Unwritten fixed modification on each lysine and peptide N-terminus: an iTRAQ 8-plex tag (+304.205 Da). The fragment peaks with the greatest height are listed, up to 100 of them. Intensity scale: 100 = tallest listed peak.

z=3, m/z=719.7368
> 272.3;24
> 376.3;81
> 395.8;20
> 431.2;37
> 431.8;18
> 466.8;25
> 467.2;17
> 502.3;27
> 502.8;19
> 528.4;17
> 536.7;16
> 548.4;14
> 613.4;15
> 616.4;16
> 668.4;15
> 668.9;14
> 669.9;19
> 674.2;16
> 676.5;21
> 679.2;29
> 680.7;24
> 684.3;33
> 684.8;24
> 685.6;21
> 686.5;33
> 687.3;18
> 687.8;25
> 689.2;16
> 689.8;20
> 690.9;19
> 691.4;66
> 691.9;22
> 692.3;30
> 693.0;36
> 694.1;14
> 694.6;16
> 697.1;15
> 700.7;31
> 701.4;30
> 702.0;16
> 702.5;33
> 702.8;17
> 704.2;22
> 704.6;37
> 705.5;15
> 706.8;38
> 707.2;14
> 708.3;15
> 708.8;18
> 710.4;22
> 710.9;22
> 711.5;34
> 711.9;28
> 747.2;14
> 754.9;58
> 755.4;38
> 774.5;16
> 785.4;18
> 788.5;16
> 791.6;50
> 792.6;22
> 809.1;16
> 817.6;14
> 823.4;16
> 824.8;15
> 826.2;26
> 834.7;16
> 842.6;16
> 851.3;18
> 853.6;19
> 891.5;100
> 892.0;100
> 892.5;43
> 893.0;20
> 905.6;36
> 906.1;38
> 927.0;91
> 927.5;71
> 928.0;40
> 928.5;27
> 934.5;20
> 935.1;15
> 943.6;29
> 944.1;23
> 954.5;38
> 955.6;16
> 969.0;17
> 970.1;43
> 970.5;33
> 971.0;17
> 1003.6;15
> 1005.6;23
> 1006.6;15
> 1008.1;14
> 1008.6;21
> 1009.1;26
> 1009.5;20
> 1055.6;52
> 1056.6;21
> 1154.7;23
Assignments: 272.3 = y2 +PR, 704.6 = y3 +K, 791.6 = y4 +S, 954.5 = y5 +Y, 1055.6 = y6 +T, 1154.7 = y7 +V, 613.4 = y8^2+ +A, 891.5 = y14^2+, 376.3 = b1 +A, 691.4 = b4 +PSM, 466.8 = b7^2+ +VAA, 1003.6 = b8 +A, 502.3 = b8^2+, 943.6 = b13^2+, 686.5 = y3-H2O, 684.3 = y10^2+ or b11^2+, 687.3 = y3-H2O iso1, 705.5 = y3 iso1, 792.6 = y4 iso1, 955.6 = y5 iso1, 1056.6 = y6 iso1
First choice: APSMVAAAVTYSKPR 99%
Modifications: only the fixed ones | Formula: C82[13C]14H161N25[15N]2O26S | Bond coverage: 9 of 14 | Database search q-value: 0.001 | Taxon: Rattus norvegicus | Order taken from the database: P2-M4, V5-A7, P14-R15

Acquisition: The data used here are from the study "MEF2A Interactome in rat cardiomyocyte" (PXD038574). Source organism: Rattus norvegicus. The sample: strain: Sprague Dawley; material: primary neonatal cardiomyocytes; treatment: anti-Flag immunoprecipitation; medium: DMEM/F12 with 10% fetal bovine serum; mixed conditions: 3 Flag-MEF2A transfected and 3 non-transfected control IPs. The proteins were cleaved with trypsin. The instrument was Orbitrap Fusion, and the fragmentation method was CID. Fragment tolerance: 0.5 m/z.